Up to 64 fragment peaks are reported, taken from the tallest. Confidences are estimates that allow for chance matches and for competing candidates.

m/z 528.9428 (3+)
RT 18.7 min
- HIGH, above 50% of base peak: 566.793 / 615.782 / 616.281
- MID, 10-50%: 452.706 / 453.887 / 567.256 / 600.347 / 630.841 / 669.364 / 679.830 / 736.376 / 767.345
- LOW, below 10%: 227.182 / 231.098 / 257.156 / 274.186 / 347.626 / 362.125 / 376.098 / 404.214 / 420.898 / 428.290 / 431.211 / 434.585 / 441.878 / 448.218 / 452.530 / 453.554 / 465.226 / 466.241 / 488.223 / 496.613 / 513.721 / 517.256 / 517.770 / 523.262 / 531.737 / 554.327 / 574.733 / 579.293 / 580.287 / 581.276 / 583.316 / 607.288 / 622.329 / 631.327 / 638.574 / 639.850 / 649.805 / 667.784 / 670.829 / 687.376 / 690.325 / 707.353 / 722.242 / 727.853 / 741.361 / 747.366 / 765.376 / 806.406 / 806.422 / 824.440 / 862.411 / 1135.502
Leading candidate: ILKPASAHS(+79.97)PTQVR
Match confidence: 0.98
Other candidates: none
PTMs: phosphorylation on S9 | Formula: C66H114N21O22P | Precursor mass error: -7.5 ppm | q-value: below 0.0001 | Source protein: Tubulinyl-Tyr carboxypeptidase 2 (VASH2, Q86V25)
Ions assigned:
274.186 y2
600.347 y5
767.345 y6
452.706 y7++
488.223 y8++
531.737 y9++
567.256 y10++
615.782 y11++
679.830 y12++
453.554 y12+++
736.376 y13++
257.156 y2-NH3
583.316 y5-NH3
669.364 y6-H3PO4
806.422 y7-H3PO4
566.793 y11-H3PO4++
630.841 y12-H3PO4++
670.829 y12-H2O++
687.376 y13-H3PO4++
727.853 y13-NH3++
523.262 precursor-NH3+++
376.098 int AHS(+79.97)
616.281 y11++ 13C

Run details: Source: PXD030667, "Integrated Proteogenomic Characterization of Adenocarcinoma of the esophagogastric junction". Sample species: Homo sapiens. Proteolysis: trypsin. Which instrument? autoflex.